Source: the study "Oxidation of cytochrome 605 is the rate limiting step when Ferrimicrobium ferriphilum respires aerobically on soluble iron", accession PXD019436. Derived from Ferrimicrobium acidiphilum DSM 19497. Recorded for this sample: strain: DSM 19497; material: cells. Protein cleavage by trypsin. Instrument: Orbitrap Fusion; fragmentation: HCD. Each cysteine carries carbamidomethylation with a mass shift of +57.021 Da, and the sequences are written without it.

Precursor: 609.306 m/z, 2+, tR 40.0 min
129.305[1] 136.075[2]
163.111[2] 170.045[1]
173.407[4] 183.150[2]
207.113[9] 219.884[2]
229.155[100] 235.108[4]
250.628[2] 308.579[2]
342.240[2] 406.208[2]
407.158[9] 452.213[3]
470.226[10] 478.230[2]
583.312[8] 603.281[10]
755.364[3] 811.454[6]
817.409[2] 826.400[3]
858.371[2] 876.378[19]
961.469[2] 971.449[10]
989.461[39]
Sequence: AYGDPVGTDLPL
Conf.: 85%
Lower-ranked matches: something unlisted (confidence 15%)
Elemental formula: C55H84N12O19
Theoretical neutral mass: 1216.5976 Da
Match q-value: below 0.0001
Protein: Valine--tRNA ligase (valS, A0A0D8FVX9)
Position in protein: 707-718
Neutral mass: 1216.597 Da
Cleavage: one end was not made by the enzyme
Order taken from the database: A1-Y2, G3-D4, P5-V6, G7-D9, P11-L12
Annotated peaks: 136.075: imm Y | 207.113: a(2) | 229.155: y(2) | 235.108: b(2) | 342.240: y(3) | 407.158: b(4) | 470.226: internal-PVGTD | 583.312: internal-PVGTDL | 603.281: b(6) | 811.454: y(8) | 858.371: b(9)-H2O | 876.378: b(9) | 961.469: a(10) | 971.449: b(10)-H2O | 989.461: b(10)